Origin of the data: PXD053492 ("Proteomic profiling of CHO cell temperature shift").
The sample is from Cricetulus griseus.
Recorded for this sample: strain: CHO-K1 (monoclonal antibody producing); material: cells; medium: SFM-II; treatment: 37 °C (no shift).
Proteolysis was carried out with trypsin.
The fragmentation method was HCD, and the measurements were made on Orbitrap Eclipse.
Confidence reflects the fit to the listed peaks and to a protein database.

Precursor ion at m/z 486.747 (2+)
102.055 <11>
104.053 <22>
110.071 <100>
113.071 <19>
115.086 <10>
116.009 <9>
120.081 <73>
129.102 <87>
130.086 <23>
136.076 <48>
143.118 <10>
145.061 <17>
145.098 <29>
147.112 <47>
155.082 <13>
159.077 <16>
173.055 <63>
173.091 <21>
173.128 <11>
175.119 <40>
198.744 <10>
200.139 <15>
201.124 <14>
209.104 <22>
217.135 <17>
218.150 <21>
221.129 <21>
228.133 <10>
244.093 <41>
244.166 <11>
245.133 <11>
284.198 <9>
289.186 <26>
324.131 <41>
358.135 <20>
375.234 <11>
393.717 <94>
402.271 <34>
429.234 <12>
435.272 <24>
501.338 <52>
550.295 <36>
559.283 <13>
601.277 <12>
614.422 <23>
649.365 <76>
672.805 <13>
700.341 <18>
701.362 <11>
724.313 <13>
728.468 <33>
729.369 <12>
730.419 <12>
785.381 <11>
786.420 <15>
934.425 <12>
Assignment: DAHVDFLR, 99%
Modifications: none; Calculated monoisotopic mass: 971.4825 Da; Share of listed intensity explained: 35%; Source protein: Integrator complex subunit 13 (Ints13, A0A8C2MF10); Position in protein: 288-295; Order taken from the database: F6-L7
Peak identities:
102.055 <11> [?]
104.053 <22> [?]
110.071 <100> [imm(H)]
113.071 <19> [?]
115.086 <10> [?]
116.009 <9> [?]
120.081 <73> [imm(F)]
129.102 <87> [?]
130.086 <23> [?]
136.076 <48> [?]
143.118 <10> [?]
145.061 <17> [?]
145.098 <29> [?]
147.112 <47> [?]
155.082 <13> [?]
159.077 <16> [a2]
173.055 <63> [?]
173.091 <21> [?]
173.128 <11> [?]
175.119 <40> [y1]
198.744 <10> [?]
200.139 <15> [?]
201.124 <14> [?]
209.104 <22> [?]
217.135 <17> [?]
218.150 <21> [?]
221.129 <21> [?]
228.133 <10> [?]
244.093 <41> [?]
244.166 <11> [?]
245.133 <11> [?]
284.198 <9> [?]
289.186 <26> [?]
324.131 <41> [b3]
358.135 <20> [?]
375.234 <11> [?]
393.717 <94> [y6²⁺]
402.271 <34> [?]
429.234 <12> [y7²⁺]
435.272 <24> [y3]
501.338 <52> [?]
550.295 <36> [y4]
559.283 <13> [?]
601.277 <12> [?]
614.422 <23> [?]
649.365 <76> [y5]
672.805 <13> [?]
700.341 <18> [?]
701.362 <11> [?]
724.313 <13> [?]
728.468 <33> [?]
729.369 <12> [?]
730.419 <12> [?]
785.381 <11> [?]
786.420 <15> [y6]
934.425 <12> [?]